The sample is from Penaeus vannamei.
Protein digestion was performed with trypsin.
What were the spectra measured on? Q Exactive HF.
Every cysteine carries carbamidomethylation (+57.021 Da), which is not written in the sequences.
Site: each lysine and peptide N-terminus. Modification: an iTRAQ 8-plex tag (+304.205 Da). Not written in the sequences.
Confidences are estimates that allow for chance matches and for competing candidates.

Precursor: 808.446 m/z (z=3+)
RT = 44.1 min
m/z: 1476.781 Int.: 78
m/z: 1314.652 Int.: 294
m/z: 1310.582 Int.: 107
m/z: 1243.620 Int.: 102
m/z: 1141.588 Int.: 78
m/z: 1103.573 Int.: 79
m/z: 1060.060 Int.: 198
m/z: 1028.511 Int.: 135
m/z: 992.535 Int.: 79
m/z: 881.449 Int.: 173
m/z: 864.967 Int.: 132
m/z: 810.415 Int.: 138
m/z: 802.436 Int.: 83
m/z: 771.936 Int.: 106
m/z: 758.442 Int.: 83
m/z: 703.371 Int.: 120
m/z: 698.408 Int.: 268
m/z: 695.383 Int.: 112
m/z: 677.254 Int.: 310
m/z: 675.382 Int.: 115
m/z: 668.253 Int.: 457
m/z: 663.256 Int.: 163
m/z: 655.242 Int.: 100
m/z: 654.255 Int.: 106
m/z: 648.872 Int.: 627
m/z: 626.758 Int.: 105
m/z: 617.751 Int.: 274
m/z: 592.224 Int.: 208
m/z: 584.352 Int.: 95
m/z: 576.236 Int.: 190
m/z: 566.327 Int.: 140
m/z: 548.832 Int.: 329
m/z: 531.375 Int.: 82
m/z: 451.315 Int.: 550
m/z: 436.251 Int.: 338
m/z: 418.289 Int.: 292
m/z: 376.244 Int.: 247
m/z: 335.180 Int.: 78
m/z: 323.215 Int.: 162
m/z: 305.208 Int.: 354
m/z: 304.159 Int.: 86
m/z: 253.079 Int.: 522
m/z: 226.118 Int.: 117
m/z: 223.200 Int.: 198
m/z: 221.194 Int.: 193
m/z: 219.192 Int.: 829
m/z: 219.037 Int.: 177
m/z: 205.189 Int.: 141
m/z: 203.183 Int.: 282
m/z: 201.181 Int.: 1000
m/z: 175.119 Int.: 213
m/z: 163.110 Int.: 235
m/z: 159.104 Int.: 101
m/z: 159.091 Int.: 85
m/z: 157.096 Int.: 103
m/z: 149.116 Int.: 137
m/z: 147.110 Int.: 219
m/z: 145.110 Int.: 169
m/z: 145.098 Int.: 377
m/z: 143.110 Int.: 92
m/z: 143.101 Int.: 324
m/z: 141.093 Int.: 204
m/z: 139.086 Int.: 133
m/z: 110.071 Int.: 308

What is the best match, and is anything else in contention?
  MIKDAEVFADEDK (high, 99%)

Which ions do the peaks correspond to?
305.208 intact tag | 436.251 b1 | 451.315 y1 | 548.832 b4^2 | 584.352 b5^2 | 648.872 b6^2 | 695.383 y3 | 698.408 b7^2 | 771.936 b8^2 | 802.436 prec-H2O^3 | 810.415 y4 | 864.967 b10^2 | 881.449 y5 | 1028.511 y6

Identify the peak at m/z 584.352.
The peak at m/z 584.352 is b5^2: the first 5 residues (MIKDA), charge 2+.

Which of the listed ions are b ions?
b1, b4, b5, b6, b7, b8 and b10.